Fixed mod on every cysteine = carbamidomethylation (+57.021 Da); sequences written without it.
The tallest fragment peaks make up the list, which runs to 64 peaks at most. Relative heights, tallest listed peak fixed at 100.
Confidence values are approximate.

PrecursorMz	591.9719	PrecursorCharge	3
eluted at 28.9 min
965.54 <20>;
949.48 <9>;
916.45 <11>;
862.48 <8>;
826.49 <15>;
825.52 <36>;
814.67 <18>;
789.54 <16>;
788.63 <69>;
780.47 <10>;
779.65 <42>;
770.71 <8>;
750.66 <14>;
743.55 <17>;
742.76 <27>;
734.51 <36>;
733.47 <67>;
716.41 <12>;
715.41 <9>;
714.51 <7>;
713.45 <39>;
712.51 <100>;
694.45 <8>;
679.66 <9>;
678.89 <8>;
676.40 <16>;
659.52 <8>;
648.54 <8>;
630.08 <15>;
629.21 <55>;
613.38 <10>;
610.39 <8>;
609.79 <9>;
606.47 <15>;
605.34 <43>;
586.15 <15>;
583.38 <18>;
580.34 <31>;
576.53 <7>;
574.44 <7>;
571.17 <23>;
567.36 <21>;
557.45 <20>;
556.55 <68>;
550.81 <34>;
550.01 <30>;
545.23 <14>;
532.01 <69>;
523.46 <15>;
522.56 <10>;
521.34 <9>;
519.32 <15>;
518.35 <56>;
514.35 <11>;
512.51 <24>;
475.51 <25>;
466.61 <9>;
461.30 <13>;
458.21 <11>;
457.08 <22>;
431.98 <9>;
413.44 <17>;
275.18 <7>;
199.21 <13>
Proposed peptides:
#1 VVEEVGVLSEGASGWQK (near certain)
Modified residues: none; Elemental formula: C78H124N20O27; Calculated monoisotopic mass: 1772.8945 Da; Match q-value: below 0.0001; Species: Eubacterium limosum; Measured neutral mass: 1772.894 Da; Stretches of unproven order: E3-V5
What each peak is: 199.21 is b2; 275.18 is y2; 413.44 is b8^2; 431.98 is y8^2; 457.08 is b9^2; 461.30 is y3; 475.51 is y9^2; 512.51 is b10-H2O^2; 518.35 is y4; 519.32 is y4+i; 521.34 is b10^2; 532.01 is y10^2; 550.01 is b11^2; 576.53 is b12-H2O^2; 586.15 is precursor-H2O^3; 605.34 is y5; 606.47 is y5+i; 609.79 is y12^2; 613.38 is b6; 629.21 is b13^2; 648.54 is b14-H2O^2; 676.40 is y6; 694.45 is b7-H2O; 712.51 is b7; 713.45 is b7+i; 716.41 is y7-NH3; 733.47 is y7; 734.51 is y7+i; 750.66 is b15^2; 788.63 is y15^2; 814.67 is b16^2; 825.52 is b8; 826.49 is b8+i; 862.48 is y8; 949.48 is y9

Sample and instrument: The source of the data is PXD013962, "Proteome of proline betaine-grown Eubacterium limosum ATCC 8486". Sample source (organism): Eubacterium limosum. Recorded for this sample: strain: ATCC 8486; material: cells; medium: defined medium with 50 mM proline betaine; treatment: growth substrate proline betaine. The digest was prepared with trypsin. Mass spectrometer used: Orbitrap Fusion. Fragments were measured at unit resolution, so match them within 0.5 m/z.